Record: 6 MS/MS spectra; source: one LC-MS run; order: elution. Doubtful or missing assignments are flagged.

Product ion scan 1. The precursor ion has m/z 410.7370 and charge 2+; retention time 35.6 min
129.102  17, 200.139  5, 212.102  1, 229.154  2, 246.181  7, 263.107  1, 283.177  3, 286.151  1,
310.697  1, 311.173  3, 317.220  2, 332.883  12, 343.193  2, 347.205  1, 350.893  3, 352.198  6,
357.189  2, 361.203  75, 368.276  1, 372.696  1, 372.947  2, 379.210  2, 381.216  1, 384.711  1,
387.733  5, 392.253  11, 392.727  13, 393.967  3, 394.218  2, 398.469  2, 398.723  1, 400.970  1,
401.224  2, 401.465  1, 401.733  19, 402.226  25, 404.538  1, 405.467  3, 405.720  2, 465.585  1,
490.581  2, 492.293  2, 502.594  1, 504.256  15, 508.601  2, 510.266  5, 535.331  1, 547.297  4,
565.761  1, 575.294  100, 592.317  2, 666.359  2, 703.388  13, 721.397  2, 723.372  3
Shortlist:
  REAFAKV (medium)
Peak annotations: 575.294 (b5+) | 402.226 (prec-NH3++) | 401.733 (prec-H2O++) | 504.256 (b4+) | 703.388 (b6+) | 246.181 (y2+) | 352.198 (b6++) | 200.139 (internal AK) | 547.297 (a5+) | 317.220 (y3+) | 343.193 (b6-H2O++) | 357.189 (b3+) | 229.154 (y2-NH3+) | 535.331 (y5+) | 347.205 (internal FAK) | 286.151 (b2+)

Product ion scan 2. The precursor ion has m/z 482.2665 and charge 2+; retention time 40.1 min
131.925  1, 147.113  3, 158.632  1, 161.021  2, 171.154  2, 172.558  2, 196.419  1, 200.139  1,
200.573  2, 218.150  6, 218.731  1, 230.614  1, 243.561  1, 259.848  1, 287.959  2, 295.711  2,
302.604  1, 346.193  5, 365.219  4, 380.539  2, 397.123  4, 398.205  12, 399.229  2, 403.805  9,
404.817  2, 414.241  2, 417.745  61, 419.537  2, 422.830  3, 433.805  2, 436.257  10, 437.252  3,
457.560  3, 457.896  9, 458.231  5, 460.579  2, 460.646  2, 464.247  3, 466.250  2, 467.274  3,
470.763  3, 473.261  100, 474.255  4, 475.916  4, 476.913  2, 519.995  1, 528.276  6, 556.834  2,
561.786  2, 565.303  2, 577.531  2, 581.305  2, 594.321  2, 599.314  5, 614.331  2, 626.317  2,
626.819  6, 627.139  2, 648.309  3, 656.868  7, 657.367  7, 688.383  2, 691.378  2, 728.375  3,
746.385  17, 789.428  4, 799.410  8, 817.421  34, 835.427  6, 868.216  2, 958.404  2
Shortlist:
  ELREAFAK (fairly high)
Peak annotations: 473.261 (prec-H2O++) | 417.745 (y7++) | 817.421 (b7+) | 746.385 (b6+) | 436.257 (y4+) | 799.410 (b7-H2O+) | 218.150 (y2+) | 528.276 (b4+) | 599.314 (b5+) | 365.219 (y3+) | 789.428 (a7+) | 728.375 (b6-H2O+) | 147.113 (y1+) | 581.305 (b5-H2O+) | 565.303 (y5+) | 200.139 (y2-H2O+)

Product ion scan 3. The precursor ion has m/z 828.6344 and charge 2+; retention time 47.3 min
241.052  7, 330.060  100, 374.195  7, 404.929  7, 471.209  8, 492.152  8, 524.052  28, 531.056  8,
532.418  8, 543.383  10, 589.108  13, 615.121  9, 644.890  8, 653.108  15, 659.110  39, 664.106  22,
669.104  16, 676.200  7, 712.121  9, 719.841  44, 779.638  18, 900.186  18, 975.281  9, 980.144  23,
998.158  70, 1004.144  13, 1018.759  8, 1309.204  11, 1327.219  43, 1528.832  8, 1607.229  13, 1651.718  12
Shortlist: unidentified

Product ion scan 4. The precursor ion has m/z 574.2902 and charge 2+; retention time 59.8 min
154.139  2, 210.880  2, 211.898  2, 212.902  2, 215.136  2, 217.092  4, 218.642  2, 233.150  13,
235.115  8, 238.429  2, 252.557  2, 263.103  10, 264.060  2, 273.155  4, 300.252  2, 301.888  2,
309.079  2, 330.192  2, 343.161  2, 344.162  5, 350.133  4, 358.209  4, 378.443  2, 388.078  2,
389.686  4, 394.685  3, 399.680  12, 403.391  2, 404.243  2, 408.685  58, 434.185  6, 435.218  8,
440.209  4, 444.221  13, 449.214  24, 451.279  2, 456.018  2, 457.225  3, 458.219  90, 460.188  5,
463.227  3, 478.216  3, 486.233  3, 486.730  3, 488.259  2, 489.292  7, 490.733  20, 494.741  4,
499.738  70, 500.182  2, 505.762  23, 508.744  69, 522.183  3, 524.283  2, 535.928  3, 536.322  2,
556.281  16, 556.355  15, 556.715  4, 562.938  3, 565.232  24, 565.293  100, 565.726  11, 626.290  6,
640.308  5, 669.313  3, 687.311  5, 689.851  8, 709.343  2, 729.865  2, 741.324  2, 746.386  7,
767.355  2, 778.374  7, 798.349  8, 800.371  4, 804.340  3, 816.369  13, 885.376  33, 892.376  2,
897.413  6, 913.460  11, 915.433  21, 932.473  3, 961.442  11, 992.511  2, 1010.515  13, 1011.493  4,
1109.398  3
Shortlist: unknown

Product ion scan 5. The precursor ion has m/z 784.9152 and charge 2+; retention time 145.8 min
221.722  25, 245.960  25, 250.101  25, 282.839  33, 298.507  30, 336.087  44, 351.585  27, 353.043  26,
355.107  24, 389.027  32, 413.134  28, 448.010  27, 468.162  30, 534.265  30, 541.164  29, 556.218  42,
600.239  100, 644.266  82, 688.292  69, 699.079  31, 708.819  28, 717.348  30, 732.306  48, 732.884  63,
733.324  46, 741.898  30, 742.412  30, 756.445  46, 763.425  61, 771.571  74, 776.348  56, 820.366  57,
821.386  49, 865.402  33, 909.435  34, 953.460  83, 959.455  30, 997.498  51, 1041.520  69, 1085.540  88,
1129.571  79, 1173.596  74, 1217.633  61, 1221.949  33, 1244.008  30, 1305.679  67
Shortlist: no confident match

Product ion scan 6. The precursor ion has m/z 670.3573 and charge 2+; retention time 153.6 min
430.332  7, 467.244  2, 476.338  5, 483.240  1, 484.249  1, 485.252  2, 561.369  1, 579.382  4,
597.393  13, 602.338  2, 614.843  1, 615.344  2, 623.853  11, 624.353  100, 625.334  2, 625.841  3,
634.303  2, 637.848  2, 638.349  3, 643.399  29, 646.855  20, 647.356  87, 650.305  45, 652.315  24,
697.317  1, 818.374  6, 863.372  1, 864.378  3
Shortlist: unassigned

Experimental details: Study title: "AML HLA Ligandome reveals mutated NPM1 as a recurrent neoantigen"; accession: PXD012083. In terms of species, the sample is from Homo sapiens. Peptides analyzed as is, no protease digest. Fragmented using CID.